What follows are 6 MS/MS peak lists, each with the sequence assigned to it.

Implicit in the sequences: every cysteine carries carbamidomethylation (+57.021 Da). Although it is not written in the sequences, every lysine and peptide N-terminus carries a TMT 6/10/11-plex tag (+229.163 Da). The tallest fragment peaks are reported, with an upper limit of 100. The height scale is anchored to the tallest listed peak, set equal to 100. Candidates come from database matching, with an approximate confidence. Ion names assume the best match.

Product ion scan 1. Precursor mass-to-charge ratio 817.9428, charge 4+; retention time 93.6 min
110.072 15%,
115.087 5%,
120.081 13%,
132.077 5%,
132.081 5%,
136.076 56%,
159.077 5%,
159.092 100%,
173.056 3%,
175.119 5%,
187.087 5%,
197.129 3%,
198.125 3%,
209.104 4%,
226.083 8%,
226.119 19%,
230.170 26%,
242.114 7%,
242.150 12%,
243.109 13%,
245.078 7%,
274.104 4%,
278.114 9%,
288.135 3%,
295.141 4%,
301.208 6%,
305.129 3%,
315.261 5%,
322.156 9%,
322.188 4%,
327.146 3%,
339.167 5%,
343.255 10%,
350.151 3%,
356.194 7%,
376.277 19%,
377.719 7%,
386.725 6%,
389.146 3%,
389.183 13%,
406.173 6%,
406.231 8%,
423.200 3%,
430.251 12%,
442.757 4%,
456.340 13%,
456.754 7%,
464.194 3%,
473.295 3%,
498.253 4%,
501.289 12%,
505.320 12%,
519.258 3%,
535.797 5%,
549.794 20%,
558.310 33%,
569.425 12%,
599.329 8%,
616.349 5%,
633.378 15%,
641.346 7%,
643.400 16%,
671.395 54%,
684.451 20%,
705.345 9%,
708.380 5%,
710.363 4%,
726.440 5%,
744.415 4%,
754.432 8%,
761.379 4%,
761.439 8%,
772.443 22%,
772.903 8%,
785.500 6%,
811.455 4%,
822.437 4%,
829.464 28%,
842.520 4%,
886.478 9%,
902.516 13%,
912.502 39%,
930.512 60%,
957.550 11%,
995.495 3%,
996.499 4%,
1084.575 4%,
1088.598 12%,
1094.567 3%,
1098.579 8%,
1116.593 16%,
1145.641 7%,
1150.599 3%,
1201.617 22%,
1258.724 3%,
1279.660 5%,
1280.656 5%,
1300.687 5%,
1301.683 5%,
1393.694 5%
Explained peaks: {"y1 +K": 376.277, "y2 +E": 505.320, "y3 +Q": 633.378, "y4 +Q": 761.439, "y8": 1145.641, "y9 +L": 1258.724, "b1 +I": 343.255, "b2 +L": 456.340, "b3 +I": 569.425, "b4 +D": 684.451, "b5 +T": 785.500, "b6 +G": 842.520, "b7 +D": 957.550, "b9 +ED": 1201.617, "b10 +V": 1300.687, "y3-NH3": 616.349, "y4-NH3": 744.415, "a1": 315.261, "internal DTG": 274.104, "internal IAH": 322.188, "internal PQY": 389.183, "internal HLGD": 423.200, "internal PQYIAH": 710.363, "imm. H": 110.072, "imm. Y": 136.076, "cleaved tag": 230.170, "b10 isotope": 1301.683}
Putative IDs:
* ILIDTGDEDVPQYIAHLGDVLQQEK via the M+1 peak [0.98]
Matched intensity: 28%
Precursor neutral mass: 3267.742 Da (M+1 peak)
Stretches of unproven order: E8-D9, P11-H16, G18-L21

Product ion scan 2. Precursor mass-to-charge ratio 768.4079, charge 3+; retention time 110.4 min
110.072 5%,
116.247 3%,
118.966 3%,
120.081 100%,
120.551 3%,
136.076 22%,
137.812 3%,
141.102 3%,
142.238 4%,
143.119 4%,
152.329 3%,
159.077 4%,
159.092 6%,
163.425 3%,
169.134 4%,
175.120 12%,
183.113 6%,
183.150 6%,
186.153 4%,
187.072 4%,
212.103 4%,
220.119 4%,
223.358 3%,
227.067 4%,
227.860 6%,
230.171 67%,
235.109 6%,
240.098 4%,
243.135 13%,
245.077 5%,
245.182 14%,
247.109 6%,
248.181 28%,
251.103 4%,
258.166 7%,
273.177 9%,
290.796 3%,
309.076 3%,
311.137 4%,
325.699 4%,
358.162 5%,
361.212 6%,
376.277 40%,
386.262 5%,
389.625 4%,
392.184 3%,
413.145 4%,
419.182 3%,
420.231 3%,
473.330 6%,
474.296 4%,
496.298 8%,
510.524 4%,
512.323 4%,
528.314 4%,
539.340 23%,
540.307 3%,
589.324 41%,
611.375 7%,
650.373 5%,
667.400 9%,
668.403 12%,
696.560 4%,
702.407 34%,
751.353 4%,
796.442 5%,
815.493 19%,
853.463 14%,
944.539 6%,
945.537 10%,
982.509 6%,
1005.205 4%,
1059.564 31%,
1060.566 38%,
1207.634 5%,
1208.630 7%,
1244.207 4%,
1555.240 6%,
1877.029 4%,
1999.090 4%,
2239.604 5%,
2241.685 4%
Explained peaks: {"y1 +K": 376.277, "y2 +Y": 539.340, "y3 +Q": 667.400, "y4 +E": 796.442, "y5 +G": 853.463, "y6 +E": 982.509, "b1 +M": 361.212, "b2 +L": 474.296, "b3 +D": 589.324, "b4 +I": 702.407, "b5 +L": 815.493, "b6 +E": 944.539, "b7 +D": 1059.564, "y3-NH3": 650.373, "internal EG-CO": 159.077, "internal EG": 187.072, "internal ED-H2O": 227.067, "internal LE": 243.135, "internal ED": 245.077, "internal LED": 358.162, "imm. F": 120.081, "imm. Y": 136.076, "cleaved tag": 230.171, "y3 isotope": 668.403, "b6 isotope": 945.537, "b7 isotope": 1060.566}
Putative IDs:
* MLDILEDFLEGEQYK via the M+2 peak [0.99]
Matched intensity: 64%
Precursor neutral mass: 2302.202 Da (M+2 peak)
Stretches of unproven order: F8-L9

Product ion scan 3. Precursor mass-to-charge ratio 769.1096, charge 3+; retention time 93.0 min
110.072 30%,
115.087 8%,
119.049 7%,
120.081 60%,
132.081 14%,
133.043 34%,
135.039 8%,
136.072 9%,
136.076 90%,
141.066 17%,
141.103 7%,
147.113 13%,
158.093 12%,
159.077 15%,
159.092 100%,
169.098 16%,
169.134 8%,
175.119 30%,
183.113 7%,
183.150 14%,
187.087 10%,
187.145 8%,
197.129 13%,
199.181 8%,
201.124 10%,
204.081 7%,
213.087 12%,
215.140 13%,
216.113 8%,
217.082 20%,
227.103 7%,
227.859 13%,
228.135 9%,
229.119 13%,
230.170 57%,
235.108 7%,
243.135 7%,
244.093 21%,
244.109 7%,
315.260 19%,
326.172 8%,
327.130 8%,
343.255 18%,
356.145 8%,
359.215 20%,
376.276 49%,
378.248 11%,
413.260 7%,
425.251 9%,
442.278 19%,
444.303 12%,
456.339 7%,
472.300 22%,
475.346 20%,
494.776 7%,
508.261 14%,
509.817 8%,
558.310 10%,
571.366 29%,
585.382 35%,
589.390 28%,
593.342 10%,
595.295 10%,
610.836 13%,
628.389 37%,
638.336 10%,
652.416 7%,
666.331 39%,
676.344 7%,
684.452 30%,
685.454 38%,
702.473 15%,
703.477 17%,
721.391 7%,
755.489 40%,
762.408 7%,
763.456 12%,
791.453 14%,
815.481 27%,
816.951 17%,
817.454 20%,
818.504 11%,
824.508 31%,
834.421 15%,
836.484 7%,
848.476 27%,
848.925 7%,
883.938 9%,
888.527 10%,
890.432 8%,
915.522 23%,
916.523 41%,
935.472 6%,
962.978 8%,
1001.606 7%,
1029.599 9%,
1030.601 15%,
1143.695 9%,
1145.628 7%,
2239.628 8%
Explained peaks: {"y1 +K": 376.276, "y2 +V": 475.346, "y3 +N": 589.390, "y4 +L": 702.473, "b1 +I": 343.255, "b2 +L": 456.339, "b3 +E": 585.382, "b4 +V": 684.452, "b5 +A": 755.489, "b6 +C": 915.522, "a1": 315.260, "imm. C(cam)": 133.043, "cleaved tag": 230.170, "b4 isotope": 685.454, "y4 isotope": 703.477, "b6 isotope": 916.523}
Putative IDs:
* ILEVACIITDQDLNVK via the M+3 peak [0.99]
Matched intensity: 27%
Precursor neutral mass: 2304.307 Da (M+3 peak)
Stretches of unproven order: I7-D12

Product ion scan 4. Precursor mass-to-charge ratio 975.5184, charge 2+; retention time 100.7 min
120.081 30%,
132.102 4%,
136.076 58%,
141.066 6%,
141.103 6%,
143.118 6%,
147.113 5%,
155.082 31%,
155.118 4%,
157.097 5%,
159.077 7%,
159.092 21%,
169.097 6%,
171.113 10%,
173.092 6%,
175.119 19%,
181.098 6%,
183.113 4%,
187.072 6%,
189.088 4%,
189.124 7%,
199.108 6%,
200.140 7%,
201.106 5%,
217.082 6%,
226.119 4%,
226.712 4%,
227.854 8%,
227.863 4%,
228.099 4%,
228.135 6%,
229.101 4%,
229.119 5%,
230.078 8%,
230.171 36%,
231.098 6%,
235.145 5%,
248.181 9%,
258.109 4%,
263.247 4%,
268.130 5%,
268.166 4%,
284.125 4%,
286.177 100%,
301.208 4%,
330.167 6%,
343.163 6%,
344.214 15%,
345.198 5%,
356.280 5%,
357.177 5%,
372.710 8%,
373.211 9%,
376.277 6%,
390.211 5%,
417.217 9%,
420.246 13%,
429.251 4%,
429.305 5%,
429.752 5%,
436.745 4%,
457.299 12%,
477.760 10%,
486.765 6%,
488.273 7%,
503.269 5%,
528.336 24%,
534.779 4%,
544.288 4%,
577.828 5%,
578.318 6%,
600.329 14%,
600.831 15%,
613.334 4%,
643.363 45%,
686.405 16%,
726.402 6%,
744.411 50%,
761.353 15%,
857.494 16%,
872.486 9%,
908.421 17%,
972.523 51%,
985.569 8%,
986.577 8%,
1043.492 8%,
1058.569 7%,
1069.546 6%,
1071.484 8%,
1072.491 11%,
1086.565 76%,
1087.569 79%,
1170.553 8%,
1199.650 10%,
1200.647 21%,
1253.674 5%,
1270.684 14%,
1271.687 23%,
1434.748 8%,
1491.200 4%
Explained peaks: {"y1 +L": 132.102, "y2 +G": 189.124, "y3 +P": 286.177, "y4 +M": 417.217, "b1 +N": 344.214, "b2 +L": 457.299, "b3 +A": 528.336, "b4 +D": 643.363, "b5 +T": 744.411, "b6 +L": 857.494, "b7 +D": 972.523, "b8 +N": 1086.565, "b9 +I": 1199.650, "b10 +A": 1270.684, "y2-H2O": 171.113, "y3-H2O": 268.166, "b5-H2O": 726.402, "b8-NH3": 1069.546, "a2": 429.305, "a8": 1058.569, "internal PG": 155.082, "internal AD-CO": 159.077, "internal AD": 187.072, "internal DT-CO": 189.088, "internal NI-CO": 200.140, "internal MP-CO": 201.106, "internal DT": 217.082, "internal NI": 228.135, "internal MP": 229.101, "internal LD": 229.119, "internal DN": 230.078, "internal DTL": 330.167, "internal LDN": 343.163, "imm. Y": 136.076, "cleaved tag": 230.171, "b8 isotope": 1087.569, "b9 isotope": 1200.647, "b10 isotope": 1271.687}
Putative IDs:
* NLADTLDNIAYVMPGL via the M+1 peak [0.99]
Matched intensity: 63%
Precursor neutral mass: 1949.022 Da (M+1 peak)
Stretches of unproven order: Y11-V12

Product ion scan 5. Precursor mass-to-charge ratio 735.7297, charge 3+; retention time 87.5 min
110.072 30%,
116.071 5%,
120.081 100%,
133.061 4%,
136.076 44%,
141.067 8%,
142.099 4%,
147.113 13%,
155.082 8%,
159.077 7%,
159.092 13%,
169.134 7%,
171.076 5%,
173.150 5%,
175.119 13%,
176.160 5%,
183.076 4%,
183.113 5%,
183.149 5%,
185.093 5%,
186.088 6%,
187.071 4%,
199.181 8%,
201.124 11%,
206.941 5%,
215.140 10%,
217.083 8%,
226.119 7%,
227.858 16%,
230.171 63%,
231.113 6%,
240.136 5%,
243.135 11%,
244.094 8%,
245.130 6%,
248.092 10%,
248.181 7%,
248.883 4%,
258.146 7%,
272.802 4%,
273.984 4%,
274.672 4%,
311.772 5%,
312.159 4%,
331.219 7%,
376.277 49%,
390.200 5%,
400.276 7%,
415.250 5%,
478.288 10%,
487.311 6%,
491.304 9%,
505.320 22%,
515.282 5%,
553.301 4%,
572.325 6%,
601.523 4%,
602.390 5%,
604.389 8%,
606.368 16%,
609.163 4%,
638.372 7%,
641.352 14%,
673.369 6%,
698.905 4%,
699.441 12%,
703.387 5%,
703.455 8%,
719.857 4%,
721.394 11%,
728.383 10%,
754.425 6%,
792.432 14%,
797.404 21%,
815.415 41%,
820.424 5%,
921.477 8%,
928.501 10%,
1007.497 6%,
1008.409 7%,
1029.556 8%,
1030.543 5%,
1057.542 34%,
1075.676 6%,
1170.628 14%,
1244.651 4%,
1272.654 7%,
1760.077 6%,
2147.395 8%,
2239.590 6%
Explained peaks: {"y1 +K": 376.277, "y2 +E": 505.320, "y3 +T": 606.368, "y4 +D": 721.394, "y5 +A": 792.432, "y6 +E": 921.477, "b1 +T": 331.219, "b2 +F": 478.288, "b3 +Y": 641.352, "b4 +S": 728.383, "b5 +S": 815.415, "b6 +I": 928.501, "b7 +E": 1057.542, "b8 +L": 1170.628, "y2-H2O": 487.311, "y4-H2O": 703.387, "b5-H2O": 797.404, "internal AD-CO": 159.077, "internal SI-H2O": 183.113, "internal AD": 187.071, "internal SI": 201.124, "internal IE-CO": 215.140, "internal DT": 217.083, "internal IE": 243.135, "imm. F": 120.081, "imm. Y": 136.076, "cleaved tag": 230.171}
Putative IDs:
* TFYSSIELLEADTEK via the M+1 peak [0.99]
Matched intensity: 57%
Precursor neutral mass: 2204.167 Da (M+1 peak)
Stretches of unproven order: none

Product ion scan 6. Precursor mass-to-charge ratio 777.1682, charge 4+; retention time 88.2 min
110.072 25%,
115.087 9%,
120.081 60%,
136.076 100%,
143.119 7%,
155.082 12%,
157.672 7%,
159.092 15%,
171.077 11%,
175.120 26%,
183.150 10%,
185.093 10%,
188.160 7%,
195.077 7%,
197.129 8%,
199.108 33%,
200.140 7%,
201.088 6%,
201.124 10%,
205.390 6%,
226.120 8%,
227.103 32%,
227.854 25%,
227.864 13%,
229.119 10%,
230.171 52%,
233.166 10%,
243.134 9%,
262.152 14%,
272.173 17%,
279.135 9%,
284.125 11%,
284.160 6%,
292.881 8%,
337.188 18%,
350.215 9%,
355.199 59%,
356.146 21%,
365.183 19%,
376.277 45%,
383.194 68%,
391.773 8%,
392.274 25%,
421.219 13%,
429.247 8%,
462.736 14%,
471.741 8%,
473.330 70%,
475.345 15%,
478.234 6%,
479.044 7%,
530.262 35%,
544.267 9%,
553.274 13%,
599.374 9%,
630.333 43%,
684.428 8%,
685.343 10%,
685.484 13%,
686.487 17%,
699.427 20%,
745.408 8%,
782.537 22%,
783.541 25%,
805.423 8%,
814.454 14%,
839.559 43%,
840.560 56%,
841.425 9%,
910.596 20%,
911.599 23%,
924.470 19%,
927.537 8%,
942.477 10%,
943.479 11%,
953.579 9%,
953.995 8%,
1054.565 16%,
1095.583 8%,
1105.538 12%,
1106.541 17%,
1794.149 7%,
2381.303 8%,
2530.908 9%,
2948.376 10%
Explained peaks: {"y1 +K": 376.277, "y2 +P": 473.330, "y4 +PE": 699.427, "y4++": 350.215, "y7 +PEE": 1054.565, "b4": 630.333, "b6 +PN": 841.425, "b7 +T": 942.477, "b8 +Y": 1105.538, "b7-H2O": 924.470, "internal PEE": 356.146, "imm. Y": 136.076, "cleaved tag": 230.171, "b7 isotope": 943.479, "b8 isotope": 1106.541}
Putative IDs:
* LGDDPNTYYVVATSLVIPEEPEPK via the M+1 peak [0.90]
Matched intensity: 29%
Precursor neutral mass: 3104.644 Da (M+1 peak)
Stretches of unproven order: L1-D4, P5-N6, Y9-I17, P18-E20, P21-E22

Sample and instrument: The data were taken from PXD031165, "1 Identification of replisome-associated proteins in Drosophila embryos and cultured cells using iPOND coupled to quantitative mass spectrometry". Sample source (organism): Drosophila melanogaster. EdU pulse (about 10 min) or thymidine chase (30 min), formaldehyde fixation, click biotinylation, streptavidin capture; trypsin digestion, TMT10plex labelling, MudPIT LC-MS/MS on Exploris 480 (embryos) or Q Exactive HF (S2 cells), Proteome Discoverer search results. Conditions of this sample: extract: iPOND streptavidin pull-down of EdU-labelled nascent chromatin; multiplexed conditions: EdU pulse and thymidine chase replicates. Enzyme used for proteolysis: trypsin. Fragmentation: HCD.